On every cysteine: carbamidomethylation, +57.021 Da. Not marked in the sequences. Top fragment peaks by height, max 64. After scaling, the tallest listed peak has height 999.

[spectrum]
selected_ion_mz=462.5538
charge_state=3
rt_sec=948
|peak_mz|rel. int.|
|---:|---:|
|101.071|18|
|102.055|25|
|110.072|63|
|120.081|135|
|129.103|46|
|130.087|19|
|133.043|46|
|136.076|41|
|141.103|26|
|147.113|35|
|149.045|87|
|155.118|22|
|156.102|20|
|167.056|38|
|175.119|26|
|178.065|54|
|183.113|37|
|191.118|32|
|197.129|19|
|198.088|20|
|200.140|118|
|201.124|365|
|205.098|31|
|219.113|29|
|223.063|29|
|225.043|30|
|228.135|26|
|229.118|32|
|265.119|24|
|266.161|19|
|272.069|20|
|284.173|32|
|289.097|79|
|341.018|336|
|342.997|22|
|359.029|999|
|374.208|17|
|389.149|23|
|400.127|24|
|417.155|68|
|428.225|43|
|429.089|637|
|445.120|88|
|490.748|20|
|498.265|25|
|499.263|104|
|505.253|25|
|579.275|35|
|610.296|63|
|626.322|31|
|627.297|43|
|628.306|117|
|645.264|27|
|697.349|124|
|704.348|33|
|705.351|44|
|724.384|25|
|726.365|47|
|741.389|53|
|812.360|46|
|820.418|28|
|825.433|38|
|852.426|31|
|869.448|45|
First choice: DICQQIEAGSHK
Probability correct: 99%
Other possibilities: none
Modified residues: only the fixed ones
Chemical formula: C56H92N18O21S
Monoisotopic mass: 1384.6405 Da
Explained intensity: 28%
Backbone bonds with an ion: 9 of 11
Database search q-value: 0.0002
Organism: Vibrio cholerae
Stretches of unproven order: D1-I2, G9-S10
Peak identities:
101.071,Imm-Q
102.055,Imm-E
110.072,Imm-H
129.103,y1-H2O
130.087,y1-NH3
133.043,Imm-C(cam)
147.113,y1
201.124,a2
229.118,b2
266.161,y2-H2O
284.173,y2
389.149,b3
417.155,int(CQQ)
428.225,y4
490.748,y9-NH3^2
499.263,y5
579.275,y10^2
610.296,y6-H2O
627.297,y11-NH3^2
628.306,y6
645.264,b5
741.389,y7
852.426,y8-NH3
869.448,y8

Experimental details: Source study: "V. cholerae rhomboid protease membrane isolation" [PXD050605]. The sample was taken from Vibrio cholerae O1 biovar El Tor str. N16961. Sample details: strain: N16961; material: membrane fraction; fraction: gel band 10. Digestion enzyme: trypsin. The mass spectrometer was Orbitrap Fusion Lumos.